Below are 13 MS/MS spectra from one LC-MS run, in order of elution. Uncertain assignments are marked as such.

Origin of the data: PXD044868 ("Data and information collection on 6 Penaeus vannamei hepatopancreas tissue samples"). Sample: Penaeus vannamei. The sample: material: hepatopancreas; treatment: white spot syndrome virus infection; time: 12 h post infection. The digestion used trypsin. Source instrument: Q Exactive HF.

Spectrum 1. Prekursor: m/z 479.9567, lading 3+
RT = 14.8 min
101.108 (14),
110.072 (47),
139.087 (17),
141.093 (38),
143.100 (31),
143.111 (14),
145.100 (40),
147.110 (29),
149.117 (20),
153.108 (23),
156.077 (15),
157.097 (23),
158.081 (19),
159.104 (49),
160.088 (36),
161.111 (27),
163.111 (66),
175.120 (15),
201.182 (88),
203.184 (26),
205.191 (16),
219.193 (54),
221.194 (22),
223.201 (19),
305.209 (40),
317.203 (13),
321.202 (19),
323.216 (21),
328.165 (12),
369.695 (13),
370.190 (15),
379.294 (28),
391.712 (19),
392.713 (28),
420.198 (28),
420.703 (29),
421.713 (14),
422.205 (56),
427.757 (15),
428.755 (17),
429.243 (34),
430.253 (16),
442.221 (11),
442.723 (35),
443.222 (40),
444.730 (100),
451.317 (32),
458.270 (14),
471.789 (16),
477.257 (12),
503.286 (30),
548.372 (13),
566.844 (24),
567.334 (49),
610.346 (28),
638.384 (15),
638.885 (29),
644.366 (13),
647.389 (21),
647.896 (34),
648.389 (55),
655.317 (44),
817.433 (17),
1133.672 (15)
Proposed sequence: none found

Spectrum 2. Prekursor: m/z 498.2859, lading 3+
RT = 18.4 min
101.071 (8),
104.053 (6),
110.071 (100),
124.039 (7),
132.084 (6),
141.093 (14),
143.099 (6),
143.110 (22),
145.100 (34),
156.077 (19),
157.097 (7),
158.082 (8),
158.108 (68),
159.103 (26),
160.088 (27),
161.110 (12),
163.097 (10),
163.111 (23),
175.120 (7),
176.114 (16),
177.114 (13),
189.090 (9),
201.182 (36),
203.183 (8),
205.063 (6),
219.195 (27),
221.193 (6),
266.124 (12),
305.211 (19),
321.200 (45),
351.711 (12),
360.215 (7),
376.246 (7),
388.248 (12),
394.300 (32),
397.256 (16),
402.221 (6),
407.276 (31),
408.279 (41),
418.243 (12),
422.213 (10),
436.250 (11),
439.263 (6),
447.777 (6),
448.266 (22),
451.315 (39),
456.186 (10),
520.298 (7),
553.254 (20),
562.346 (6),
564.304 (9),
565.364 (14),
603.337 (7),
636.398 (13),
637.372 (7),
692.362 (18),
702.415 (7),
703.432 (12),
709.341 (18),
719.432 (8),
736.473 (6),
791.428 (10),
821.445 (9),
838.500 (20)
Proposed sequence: [+304.2054]-MQQVHNK[+304.2054], likely, 80%
Matched peaks: immonium Q = 101.07, immonium M = 104.05, immonium H = 110.07, whole tag = 305.21, y3²⁺ = 351.71, b1 = 436.25, y1 = 451.32, b2 = 564.30, y2 = 565.36, b3 = 692.36, y3 = 702.42, b4 = 791.43

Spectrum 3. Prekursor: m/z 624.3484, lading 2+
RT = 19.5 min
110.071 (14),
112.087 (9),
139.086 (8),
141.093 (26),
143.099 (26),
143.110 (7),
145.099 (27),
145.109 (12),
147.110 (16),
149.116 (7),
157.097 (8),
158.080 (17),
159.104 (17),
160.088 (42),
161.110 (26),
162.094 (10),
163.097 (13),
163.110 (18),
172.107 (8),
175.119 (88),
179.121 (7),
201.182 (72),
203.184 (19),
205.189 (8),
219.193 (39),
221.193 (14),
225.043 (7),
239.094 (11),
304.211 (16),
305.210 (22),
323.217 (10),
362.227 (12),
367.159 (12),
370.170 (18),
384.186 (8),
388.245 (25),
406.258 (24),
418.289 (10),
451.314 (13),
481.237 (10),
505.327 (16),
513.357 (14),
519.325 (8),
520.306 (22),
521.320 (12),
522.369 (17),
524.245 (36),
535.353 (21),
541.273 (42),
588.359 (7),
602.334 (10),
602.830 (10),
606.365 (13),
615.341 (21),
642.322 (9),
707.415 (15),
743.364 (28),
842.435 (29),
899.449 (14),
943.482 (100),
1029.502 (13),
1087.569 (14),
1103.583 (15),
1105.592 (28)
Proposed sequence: [+304.2054]-TVTTPGPDR, likely, 80%
Matched peaks: immonium R-NH3 = 112.09, y1 = 175.12, whole tag = 305.21, int. PGPD = 367.16, y3-NH3 = 370.17, b1 = 406.26, b2 = 505.33, y5-NH3 = 524.25, y5 = 541.27, b3-H2O = 588.36, b3 = 606.37, precursor-H2O²⁺ = 615.34, y6 = 642.32, b4 = 707.42, y7 = 743.36, y8 = 842.44

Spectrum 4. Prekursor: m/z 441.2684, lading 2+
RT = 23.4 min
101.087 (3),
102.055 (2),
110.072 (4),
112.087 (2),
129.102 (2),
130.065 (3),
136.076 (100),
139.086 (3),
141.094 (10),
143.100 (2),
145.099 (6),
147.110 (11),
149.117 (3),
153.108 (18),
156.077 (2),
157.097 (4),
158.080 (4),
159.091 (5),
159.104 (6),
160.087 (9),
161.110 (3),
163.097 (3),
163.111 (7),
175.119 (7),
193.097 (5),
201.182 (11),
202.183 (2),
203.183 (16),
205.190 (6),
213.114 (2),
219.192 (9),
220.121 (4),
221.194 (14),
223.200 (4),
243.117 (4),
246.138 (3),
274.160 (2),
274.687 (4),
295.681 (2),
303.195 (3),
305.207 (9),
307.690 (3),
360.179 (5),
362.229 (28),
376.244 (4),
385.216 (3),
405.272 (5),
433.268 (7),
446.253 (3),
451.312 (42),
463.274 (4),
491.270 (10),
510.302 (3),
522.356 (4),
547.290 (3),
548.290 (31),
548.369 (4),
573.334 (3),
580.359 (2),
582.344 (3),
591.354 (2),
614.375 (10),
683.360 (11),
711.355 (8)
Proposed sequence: unidentified

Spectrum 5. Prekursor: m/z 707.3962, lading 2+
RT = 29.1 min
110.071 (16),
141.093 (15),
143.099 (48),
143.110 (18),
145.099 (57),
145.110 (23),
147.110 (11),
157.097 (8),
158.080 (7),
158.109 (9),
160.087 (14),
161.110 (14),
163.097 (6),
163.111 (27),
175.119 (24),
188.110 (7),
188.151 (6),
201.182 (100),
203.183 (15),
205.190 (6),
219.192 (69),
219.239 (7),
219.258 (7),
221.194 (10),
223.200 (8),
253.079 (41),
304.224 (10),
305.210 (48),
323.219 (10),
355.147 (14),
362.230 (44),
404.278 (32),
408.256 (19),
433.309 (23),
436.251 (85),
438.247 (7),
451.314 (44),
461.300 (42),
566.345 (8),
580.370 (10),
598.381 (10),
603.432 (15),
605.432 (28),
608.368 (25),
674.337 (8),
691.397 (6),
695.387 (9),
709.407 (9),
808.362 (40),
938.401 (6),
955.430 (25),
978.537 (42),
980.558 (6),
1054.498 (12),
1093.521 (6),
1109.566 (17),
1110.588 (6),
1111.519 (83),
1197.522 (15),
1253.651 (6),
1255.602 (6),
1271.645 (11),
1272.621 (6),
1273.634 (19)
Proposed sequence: [+304.2054]-MPSVEDK[+304.2054], unlikely, 30%
Matched peaks: whole tag = 305.21, a1 = 408.26, y1-H2O = 433.31, b1 = 436.25, y1 = 451.31, y2 = 566.35, y3 = 695.39, y6 = 978.54

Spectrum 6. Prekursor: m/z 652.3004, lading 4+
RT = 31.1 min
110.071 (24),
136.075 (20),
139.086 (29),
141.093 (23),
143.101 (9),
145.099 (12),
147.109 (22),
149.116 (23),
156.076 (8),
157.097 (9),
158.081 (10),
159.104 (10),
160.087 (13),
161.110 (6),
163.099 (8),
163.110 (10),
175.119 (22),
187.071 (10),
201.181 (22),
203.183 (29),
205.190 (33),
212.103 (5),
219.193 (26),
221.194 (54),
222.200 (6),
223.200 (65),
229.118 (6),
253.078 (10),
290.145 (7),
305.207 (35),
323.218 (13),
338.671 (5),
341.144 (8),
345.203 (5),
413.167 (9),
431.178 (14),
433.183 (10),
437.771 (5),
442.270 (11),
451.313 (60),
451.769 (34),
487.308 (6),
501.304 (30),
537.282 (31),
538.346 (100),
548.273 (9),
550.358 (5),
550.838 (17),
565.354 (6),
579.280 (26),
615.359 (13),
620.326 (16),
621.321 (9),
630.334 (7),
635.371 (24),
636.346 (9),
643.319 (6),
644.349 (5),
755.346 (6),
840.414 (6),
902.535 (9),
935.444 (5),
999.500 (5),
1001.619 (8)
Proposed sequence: [+304.2054]-C[+57.0215]NPLGC[+57.0215]EPNEYQC[+57.0215]DNK[+304.2054], possible, 55%
Matched peaks: immonium Y = 136.08, y1 = 451.31, y2 = 565.35, b2 = 579.28, y4 = 840.41

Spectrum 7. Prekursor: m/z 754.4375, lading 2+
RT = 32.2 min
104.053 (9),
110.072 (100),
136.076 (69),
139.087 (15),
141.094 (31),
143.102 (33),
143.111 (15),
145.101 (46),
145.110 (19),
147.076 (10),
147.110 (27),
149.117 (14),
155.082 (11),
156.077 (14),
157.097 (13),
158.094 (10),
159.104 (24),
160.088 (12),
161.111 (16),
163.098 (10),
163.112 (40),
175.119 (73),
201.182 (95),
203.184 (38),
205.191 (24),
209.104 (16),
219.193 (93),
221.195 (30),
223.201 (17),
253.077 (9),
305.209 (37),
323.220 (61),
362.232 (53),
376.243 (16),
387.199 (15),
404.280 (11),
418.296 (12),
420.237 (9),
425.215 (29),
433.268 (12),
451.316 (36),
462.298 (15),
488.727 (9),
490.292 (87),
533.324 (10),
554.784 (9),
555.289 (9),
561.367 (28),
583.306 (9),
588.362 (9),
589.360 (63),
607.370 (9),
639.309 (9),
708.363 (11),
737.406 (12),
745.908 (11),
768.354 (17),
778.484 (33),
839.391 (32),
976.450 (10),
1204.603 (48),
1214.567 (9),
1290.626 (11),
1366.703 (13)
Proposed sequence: no reliable match
Part of the spectrum fits: [+304.2054]-YDMSNIADAHAEVDYSR (3+), giving y1 = 175.12, y3 = 425.22, b2 = 583.31, y5 = 639.31, y6 = 768.35, y7 = 839.39, y8 = 976.45, b8 = 1214.57

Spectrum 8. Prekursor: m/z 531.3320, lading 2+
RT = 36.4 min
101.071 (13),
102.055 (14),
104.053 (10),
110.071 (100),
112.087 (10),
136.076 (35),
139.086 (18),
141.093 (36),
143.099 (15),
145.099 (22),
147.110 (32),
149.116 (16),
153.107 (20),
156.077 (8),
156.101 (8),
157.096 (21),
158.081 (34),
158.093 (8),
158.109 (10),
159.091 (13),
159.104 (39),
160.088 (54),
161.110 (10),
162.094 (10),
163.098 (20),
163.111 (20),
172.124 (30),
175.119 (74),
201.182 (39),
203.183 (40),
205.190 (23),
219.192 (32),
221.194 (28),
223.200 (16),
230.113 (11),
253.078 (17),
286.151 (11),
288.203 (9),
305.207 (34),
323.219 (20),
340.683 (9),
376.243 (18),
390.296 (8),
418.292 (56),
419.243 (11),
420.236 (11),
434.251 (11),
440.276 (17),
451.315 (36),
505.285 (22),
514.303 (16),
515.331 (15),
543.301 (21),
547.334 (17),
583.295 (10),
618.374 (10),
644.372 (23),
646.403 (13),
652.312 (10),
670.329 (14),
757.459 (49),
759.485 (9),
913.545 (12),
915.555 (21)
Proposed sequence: no reliable match

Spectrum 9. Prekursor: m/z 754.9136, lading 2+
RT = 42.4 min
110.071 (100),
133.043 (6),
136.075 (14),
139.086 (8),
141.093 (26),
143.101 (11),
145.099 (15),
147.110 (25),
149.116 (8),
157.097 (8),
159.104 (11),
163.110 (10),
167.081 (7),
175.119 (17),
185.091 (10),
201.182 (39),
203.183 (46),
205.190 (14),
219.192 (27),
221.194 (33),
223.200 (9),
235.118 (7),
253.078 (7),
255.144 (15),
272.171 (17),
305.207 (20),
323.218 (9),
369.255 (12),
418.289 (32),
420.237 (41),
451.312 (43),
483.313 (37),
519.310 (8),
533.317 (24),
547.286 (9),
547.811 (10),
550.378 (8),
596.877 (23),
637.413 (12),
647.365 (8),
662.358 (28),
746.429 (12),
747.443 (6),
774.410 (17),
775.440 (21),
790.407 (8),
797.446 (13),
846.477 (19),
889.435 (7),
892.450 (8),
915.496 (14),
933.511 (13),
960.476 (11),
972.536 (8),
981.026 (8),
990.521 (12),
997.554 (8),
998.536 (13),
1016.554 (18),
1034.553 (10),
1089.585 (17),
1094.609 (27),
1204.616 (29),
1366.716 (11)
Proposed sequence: [+304.2054]-DVQMNVFVPR, probable, 85%
Matched peaks: y1 = 175.12, y2-NH3 = 255.14, y2 = 272.17, b1 = 420.24, b2 = 519.31, b3 = 647.37, b5 = 892.45, y8 = 990.52, y9 = 1089.59

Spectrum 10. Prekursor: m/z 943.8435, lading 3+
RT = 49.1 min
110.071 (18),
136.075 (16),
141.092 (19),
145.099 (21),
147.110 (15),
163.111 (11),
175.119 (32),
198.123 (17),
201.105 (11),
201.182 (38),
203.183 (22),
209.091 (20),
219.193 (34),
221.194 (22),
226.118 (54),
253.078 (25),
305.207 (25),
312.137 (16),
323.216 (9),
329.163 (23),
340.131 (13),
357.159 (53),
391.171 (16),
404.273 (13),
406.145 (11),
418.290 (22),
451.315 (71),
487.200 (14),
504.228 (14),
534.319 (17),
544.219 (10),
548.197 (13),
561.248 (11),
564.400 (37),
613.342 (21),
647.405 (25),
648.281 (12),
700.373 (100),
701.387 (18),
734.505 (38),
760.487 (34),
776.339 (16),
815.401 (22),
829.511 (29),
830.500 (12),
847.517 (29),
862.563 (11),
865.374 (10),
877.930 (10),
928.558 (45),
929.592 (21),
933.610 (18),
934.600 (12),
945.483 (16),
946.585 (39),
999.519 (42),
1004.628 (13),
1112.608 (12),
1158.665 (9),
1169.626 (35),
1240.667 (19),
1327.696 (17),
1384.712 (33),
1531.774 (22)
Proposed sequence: [+304.2054]-TQLLSVPDYGDNM[+15.9949]AAAQGLLK[+304.2054], confident, 99%
Matched peaks: immonium Y = 136.08, y1 = 451.32, b2 = 534.32, int. PDYGD = 548.20, y2 = 564.40, b3 = 647.41, y4 = 734.51, b4 = 760.49, b5-H2O = 829.51, b5-NH3 = 830.50, b5 = 847.52, y5 = 862.56, y6 = 933.61, b6 = 946.59, y7 = 1004.63, b8 = 1158.67

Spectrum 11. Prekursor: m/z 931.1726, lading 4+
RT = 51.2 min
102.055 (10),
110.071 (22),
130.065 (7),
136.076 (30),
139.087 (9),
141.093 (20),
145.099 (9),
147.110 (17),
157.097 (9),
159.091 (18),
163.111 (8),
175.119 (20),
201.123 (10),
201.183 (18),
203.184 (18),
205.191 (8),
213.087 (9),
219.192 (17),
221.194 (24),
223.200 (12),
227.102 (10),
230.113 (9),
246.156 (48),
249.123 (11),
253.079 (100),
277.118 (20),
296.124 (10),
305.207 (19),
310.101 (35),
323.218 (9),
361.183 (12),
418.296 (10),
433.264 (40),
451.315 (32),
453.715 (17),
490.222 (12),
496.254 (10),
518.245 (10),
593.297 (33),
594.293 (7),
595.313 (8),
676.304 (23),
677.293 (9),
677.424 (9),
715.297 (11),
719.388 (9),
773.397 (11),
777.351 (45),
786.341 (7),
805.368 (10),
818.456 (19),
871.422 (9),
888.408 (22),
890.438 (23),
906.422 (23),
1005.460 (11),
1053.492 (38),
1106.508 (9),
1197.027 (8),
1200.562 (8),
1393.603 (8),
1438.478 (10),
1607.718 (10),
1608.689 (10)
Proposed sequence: no peptide assigned

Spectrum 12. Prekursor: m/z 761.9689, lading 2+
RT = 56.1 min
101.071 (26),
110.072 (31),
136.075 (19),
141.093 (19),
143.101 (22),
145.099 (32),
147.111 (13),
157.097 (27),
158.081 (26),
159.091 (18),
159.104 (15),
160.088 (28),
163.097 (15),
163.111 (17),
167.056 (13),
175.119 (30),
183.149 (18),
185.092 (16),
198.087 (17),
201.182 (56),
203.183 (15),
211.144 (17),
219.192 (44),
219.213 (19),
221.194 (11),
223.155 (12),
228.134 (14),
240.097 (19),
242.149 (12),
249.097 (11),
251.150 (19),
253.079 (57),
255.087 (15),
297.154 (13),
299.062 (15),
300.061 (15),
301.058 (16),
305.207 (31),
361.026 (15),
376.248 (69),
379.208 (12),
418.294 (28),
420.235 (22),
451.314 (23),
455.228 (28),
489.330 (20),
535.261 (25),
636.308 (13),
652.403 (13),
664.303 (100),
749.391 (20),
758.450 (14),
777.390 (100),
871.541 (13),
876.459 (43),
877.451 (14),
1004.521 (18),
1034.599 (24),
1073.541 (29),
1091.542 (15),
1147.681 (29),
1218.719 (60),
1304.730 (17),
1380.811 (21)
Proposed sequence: [+304.2054]-ALYILQGLATR, possible, 60%
Matched peaks: immonium Q = 101.07, immonium Y = 136.08, y1 = 175.12, b1 = 376.25, b2 = 489.33, b3 = 652.40, y7 = 758.45, y8 = 871.54, y9 = 1034.60, y10 = 1147.68

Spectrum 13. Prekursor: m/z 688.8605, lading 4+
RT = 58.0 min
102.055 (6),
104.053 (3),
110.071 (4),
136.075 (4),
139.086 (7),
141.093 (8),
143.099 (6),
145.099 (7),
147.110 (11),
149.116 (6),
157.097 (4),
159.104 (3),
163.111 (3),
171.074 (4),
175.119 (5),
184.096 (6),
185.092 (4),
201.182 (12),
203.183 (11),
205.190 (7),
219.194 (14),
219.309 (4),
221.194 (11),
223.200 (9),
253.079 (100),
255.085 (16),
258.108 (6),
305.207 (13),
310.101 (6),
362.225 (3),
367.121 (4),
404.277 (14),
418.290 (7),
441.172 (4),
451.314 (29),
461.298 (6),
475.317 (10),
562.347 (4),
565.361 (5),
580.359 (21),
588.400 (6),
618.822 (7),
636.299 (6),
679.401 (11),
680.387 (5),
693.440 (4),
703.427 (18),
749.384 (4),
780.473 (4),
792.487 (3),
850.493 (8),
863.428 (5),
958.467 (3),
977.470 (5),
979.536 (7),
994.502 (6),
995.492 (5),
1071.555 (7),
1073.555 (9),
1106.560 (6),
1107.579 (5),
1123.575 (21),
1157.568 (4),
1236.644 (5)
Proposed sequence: no confident match